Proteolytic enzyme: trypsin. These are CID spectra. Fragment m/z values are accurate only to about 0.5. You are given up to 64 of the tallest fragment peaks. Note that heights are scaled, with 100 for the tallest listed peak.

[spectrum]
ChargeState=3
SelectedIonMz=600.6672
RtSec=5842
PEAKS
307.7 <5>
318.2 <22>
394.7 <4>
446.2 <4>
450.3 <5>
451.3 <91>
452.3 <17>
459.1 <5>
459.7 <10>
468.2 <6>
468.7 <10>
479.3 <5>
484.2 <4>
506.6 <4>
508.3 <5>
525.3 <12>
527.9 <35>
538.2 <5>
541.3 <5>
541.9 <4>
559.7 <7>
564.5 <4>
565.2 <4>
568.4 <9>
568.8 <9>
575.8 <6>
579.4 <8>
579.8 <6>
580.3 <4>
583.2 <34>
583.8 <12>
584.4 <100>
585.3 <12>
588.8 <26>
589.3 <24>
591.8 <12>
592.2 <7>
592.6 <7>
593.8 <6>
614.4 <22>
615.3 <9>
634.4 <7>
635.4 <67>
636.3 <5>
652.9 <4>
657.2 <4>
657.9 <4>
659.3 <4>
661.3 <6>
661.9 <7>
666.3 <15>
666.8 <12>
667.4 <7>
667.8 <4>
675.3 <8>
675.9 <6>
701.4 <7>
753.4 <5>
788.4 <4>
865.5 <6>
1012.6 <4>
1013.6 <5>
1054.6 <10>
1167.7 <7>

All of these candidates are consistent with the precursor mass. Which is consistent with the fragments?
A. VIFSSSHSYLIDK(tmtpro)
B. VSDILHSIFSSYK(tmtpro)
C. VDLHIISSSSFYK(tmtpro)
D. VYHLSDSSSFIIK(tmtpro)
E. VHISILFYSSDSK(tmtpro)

Chosen: B (VSDILHSIFSSYK(tmtpro)). Compare the matched b and y ions: 2 for A, 15 for B, 7 for C, 3 for D and 5 for E.

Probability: 99%
Annotated peaks:
451.3,y1
614.4,y2
701.4,y3
788.4,y4
468.7,y5++
525.3,y6++
568.4,y7++
865.5,b8
1012.6,b9
675.3,b12++
666.3,b12-H2O++
452.3,y1 isotope
615.3,y2 isotope